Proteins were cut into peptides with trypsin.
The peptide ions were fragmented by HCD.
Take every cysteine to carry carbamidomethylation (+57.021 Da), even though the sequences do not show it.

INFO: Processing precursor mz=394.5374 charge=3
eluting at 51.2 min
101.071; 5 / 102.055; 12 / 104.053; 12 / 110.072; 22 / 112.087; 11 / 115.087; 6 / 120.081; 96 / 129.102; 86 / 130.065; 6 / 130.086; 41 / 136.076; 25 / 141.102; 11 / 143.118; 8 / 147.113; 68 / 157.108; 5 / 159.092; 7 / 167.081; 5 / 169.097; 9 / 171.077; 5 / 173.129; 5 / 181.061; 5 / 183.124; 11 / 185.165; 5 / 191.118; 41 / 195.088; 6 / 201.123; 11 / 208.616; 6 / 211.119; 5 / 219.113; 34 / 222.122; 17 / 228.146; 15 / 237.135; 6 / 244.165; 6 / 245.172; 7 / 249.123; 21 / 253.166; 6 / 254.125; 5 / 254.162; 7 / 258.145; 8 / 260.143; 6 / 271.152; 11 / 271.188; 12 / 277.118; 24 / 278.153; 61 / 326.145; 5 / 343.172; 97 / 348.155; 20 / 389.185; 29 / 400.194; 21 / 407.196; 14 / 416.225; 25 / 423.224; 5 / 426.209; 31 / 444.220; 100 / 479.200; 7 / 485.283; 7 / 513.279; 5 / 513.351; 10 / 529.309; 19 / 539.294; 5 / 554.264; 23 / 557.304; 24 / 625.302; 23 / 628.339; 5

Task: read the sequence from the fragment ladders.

With m/z 394.5374 and charge 3+, the precursor has a neutral mass of 1180.590 Da.

Start at 19.018 (water plus a proton) and follow the y series from the C-terminus:
y1 147.113: +128.095 = K
y2 278.153: +131.040 = M
y3 407.196: +129.043 = E
y4 554.264: +147.068 = F
y5 625.302: +71.038 = A
From the final y ion to the full peptide (MH+): 556.30 = an unresolved gap

Take a proton (1.007) as the start and read the b series from the N-terminus:
b2 228.146: +227.139 = a mass that would fit A + R, or L/I + N, or Q + V
b3 343.172: +115.026 = D
b4 444.220: +101.048 = T
b5 557.304: +113.084 = L/I
b6 628.339: +71.035 = A

These steps get as far as <gap 227.139>DTLAFEMK, leaving the gaps open. Mass does not tell L from I, so L stands for either.

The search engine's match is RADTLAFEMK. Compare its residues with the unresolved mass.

- RA: calculated 227.138, observed 227.139
The whole peptide comes to 1180.591 Da, against 1180.590 measured.

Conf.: 99%
Peak annotations: 147.113 = y(1), 278.153 = y(2), 407.196 = y(3), 554.264 = y(4), 625.302 = y(5), 228.146 = b(2), 343.172 = b(3), 444.220 = b(4), 557.304 = b(5), 628.339 = b(6), 129.102 = y(1)-H2O, 130.086 = y(1)-NH3, 260.143 = y(2)-H2O, 389.185 = y(3)-H2O, 211.119 = b(2)-NH3, 326.145 = b(3)-NH3, 426.209 = b(4)-H2O, 539.294 = b(5)-H2O, 416.225 = a(4), 529.309 = a(5), 191.118 = internal-AF-CO, 219.113 = internal-AF, 249.123 = internal-FE-CO, 277.118 = internal-FE, 348.155 = internal-AFE, 102.055 = immonium E, 104.053 = immonium M, 112.087 = immonium R-NH3, 120.081 = immonium F